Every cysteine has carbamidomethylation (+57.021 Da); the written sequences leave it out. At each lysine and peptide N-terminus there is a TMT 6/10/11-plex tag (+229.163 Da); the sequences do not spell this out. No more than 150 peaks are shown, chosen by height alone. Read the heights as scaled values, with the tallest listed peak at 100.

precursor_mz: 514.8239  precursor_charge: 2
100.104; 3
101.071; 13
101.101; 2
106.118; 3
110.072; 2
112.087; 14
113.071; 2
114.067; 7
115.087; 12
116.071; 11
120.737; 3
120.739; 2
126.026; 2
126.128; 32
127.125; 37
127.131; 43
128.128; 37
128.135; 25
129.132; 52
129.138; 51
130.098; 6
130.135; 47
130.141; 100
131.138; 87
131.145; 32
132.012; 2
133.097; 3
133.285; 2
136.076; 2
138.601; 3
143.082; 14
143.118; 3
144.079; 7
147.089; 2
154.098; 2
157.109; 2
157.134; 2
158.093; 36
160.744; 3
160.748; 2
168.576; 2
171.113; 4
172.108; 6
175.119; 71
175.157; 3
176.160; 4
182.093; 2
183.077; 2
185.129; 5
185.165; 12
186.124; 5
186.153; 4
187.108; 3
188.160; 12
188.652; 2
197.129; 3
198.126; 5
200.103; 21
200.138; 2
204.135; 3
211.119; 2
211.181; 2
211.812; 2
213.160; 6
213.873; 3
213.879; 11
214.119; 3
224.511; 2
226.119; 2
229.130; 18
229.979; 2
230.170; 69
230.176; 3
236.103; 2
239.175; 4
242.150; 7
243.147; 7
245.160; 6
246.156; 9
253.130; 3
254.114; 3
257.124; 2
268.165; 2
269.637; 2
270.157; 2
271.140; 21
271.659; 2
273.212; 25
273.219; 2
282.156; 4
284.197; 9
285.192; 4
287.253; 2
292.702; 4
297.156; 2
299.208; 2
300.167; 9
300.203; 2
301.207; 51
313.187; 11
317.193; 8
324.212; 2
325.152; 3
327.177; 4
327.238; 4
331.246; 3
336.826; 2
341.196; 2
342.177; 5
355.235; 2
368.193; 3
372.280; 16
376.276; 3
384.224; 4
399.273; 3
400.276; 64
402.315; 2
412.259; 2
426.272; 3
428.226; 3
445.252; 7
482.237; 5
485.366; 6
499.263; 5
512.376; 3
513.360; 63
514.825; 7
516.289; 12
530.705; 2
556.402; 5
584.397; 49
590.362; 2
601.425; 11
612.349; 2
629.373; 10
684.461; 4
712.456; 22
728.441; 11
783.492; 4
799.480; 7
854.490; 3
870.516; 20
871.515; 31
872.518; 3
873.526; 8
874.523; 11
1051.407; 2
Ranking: {"AVIAQAAR": "confident, 99%"}
Molecular formula: C42[13C]4H82N13[15N]O12
Calculated mass: 1027.6341 Da
Precursor error: -0.8 ppm
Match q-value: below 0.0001
From protein: Pre-mRNA-processing factor 6 (Prp6, Q9VVU6)
Residues: 350-357
Neutral mass: 1027.633 Da
Order taken from the database: I3-A4
Fragment assignments:
101.07: imm(Q)
112.09: imm(R-NH3)
115.09: internal-AA-CO
126.13: tag reporter
127.13: tag reporter
127.13: tag reporter
128.13: tag reporter
128.14: tag reporter
129.13: tag reporter
129.14: tag reporter
130.14: tag reporter
130.14: tag reporter
131.14: tag reporter
131.15: tag reporter
143.08: internal-AA
157.11: y1-H2O+
157.13: internal-IA-CO
158.09: y1-NH3+
172.11: internal-AQ-CO
175.12: y1+
185.13: internal-IA
185.17: internal-VI-CO
200.10: internal-AQ
213.16: internal-VI
229.13: y2-NH3+
230.17: whole tag
246.16: y2+
271.14: internal-AQA
273.21: a1+
284.20: internal-VIA
300.17: y3-NH3+
301.21: b1+
313.19: internal-IAQ
317.19: y3+
342.18: internal-AQAA
372.28: a2+
384.22: internal-IAQA
400.28: b2+
412.26: internal-VIAQ
428.23: y4-NH3+
445.25: y4+
485.37: a3+
499.26: y5-NH3+
514.83: p++
556.40: a4+
584.40: b4+
612.35: y6-NH3+
629.37: y6+
684.46: a5+
712.46: b5+
728.44: y7+
783.49: b6+

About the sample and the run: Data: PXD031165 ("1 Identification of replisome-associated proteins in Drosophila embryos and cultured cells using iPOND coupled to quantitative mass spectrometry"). Taxonomy: Drosophila melanogaster. Sample conditions: material: whole embryos; time: 3-5 h after egg laying (post-MZT); extract: iPOND streptavidin pull-down of EdU-labelled nascent chromatin; multiplexed conditions: EdU pulse and thymidine chase replicates. For digestion, trypsin was used. Fragmentation was carried out by HCD.